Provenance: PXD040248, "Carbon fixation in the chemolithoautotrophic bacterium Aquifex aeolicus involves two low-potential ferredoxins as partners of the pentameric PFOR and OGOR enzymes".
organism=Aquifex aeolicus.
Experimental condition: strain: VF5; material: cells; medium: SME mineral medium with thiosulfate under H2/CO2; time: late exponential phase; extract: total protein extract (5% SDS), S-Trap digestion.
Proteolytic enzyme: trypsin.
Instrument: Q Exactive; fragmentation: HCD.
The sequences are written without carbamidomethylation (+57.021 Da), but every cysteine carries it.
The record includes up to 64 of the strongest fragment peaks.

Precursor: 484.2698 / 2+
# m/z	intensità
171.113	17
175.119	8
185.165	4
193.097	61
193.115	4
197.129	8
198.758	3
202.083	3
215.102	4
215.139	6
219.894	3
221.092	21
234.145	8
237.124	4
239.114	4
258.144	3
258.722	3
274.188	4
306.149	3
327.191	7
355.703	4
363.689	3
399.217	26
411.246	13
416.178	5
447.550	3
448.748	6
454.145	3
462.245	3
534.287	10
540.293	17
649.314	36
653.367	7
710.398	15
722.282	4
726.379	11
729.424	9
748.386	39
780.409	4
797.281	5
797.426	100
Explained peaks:
171.113 → b2
175.119 → y1
258.144 → b3
274.188 → y2
327.191 → y5^2+
355.703 → y6^2+
399.217 → y7^2+
411.246 → y3
448.748 → y8^2+
540.293 → y4
653.367 → y5
710.398 → y6
780.409 → y7-17
797.426 → y7
Proposed sequence: AVSGLEHVR
Confidence in the match: confident
Modifications: none
Molecular formula: C41H70N14O13
Bond coverage: 8 of 8
Taxon: Aquifex aeolicus
Residues whose order the peaks leave open: none